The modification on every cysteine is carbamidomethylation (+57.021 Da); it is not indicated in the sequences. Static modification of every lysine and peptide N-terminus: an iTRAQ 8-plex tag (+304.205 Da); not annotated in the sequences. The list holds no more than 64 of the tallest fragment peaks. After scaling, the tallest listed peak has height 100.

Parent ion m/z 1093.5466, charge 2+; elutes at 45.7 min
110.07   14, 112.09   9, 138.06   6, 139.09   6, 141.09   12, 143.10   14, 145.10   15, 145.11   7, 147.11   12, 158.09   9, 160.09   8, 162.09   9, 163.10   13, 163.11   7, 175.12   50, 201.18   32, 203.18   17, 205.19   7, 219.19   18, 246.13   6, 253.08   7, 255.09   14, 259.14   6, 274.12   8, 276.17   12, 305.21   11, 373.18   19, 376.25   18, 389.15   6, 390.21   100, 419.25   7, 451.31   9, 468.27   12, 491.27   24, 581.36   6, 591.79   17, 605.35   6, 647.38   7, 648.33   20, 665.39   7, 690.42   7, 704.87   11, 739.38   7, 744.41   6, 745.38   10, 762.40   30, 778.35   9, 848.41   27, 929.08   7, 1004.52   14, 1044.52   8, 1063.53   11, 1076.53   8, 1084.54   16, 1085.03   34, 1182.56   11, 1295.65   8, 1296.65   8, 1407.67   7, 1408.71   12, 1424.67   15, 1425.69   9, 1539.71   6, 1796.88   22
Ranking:
#1 ADRDQYELLCLDNTR, probability 99%
PTMs: only the fixed ones
Molecular formula: C84[13C]7H148N27[15N]O32S
Precursor error: +2.1 ppm
Protein: Serotransferrin (TF, P02787)
Location: 237-251
Organism: Homo sapiens
Neutral mass: 2185.079 Da
Residues whose order the peaks leave open: Y6-E7, C10-D12
Explained peaks: Imm-R-NH3 = 112.09; y(1)-NH3 = 158.09; y(1) = 175.12; LC-CO internal = 246.13; y(2)-NH3 = 259.14; LC internal = 274.12; y(2) = 276.17; y(3)-NH3 = 373.18; b(1) = 376.25; CLD internal = 389.15; y(3) = 390.21; b(2) = 491.27; b(7)^2 = 591.79; b(3) = 647.38; b(8)^2 = 648.33; b(9)^2 = 704.87; b(4)-NH3 = 745.38; b(4) = 762.40; y(6) = 778.35; y(13)^2 = 848.41; y(8) = 1004.52; prec-H2O^2 = 1084.54; prec-NH3^2 = 1085.03; b(7) = 1182.56; b(8) = 1295.65; y(10) = 1296.65; y(11)-NH3 = 1407.67; y(11) = 1424.67; y(12) = 1539.71; b(12) = 1796.88

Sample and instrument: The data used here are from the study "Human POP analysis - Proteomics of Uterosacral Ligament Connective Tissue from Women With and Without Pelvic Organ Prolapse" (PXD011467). The material is from Homo sapiens. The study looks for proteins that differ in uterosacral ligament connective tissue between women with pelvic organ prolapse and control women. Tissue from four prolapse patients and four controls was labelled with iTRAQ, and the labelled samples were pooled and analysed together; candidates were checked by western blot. Sample conditions: material: uterosacral ligament connective tissue. The protease used was trypsin. Data were collected on Q Exactive.